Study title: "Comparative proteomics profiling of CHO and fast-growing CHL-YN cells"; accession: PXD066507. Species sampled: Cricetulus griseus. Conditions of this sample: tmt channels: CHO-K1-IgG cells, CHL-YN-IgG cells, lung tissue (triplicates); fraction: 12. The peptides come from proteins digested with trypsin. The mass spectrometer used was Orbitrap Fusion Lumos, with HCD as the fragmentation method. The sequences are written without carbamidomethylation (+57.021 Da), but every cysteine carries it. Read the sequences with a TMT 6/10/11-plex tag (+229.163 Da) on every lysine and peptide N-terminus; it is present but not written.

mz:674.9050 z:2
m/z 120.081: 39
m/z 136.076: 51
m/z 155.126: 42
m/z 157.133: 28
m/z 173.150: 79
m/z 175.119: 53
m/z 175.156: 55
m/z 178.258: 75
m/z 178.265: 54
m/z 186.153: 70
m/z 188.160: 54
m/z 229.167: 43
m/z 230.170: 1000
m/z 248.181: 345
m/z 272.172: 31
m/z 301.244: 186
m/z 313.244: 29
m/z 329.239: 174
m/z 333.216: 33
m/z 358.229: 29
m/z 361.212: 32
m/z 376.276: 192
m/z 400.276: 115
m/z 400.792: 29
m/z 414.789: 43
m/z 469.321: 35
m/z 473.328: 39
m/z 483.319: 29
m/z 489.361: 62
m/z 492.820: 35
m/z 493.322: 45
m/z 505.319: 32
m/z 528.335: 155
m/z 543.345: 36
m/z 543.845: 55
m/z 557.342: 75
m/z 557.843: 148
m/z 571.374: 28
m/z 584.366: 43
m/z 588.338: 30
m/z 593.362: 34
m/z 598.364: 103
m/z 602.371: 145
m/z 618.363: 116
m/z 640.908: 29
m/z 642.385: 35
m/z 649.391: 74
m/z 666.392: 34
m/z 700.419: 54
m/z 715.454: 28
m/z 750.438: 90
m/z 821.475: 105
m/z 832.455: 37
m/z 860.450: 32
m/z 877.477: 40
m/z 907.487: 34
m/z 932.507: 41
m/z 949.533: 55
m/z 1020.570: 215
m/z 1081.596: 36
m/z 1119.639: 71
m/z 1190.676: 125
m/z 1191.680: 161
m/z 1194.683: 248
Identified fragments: 230.170 is intact tag, 301.244 is a1, 329.239 is b1, 400.276 is b2, 489.361 is y2, 528.335 is b3, 649.391 is y3, 666.392 is p-NH3^2, 700.419 is b5, 750.438 is y4, 821.475 is y5, 832.455 is a6, 860.450 is b6, 932.507 is y6-NH3, 949.533 is y6, 1020.570 is y7
ID: VAQATCKL (99%)
Mods: only the fixed ones
Calculated monoisotopic mass: 1347.7950 Da
Precursor mass error: +0.3 ppm
Bonds covered: 6 of 7
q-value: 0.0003
Precursor neutral mass: 1347.795 Da
Order not fixed by the main ion series: K7-L8